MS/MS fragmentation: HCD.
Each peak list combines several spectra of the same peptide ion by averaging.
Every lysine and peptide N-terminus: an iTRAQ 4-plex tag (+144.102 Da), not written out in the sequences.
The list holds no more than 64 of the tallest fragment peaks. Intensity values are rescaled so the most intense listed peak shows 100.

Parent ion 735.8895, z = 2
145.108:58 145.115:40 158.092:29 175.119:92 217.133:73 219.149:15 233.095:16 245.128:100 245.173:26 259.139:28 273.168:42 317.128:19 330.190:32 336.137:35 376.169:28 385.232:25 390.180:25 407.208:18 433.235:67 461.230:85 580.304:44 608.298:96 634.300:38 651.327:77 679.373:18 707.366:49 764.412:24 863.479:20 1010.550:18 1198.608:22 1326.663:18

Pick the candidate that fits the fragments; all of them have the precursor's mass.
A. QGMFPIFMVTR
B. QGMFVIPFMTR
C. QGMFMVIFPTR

Choice B (QGMFVIPFMTR). Ion matches (b and y): 8 for A, 12 for B and 8 for C.

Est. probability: 0.99
Fragment annotation: 175.119: y1 +R | 407.208: y3 +MT | 651.327: y5 +PF | 764.412: y6 +I | 863.479: y7 +V | 1010.550: y8 +F | 1198.608: y10 +GM | 273.168: b1 +Q | 330.190: b2 +G | 461.230: b3 +M | 608.298: b4 +F | 707.366: b5 +V | 158.092: y1-NH3 | 259.139: y2-NH3 | 390.180: y3-NH3 | 634.300: y5-NH3 | 245.173: a1 | 433.235: a3 | 580.304: a4 | 679.373: a5 | 217.133: internal PF-CO | 233.095: internal MT | 245.128: internal PF | 336.137: internal GMF | 376.169: internal PFM | 145.108: tag ion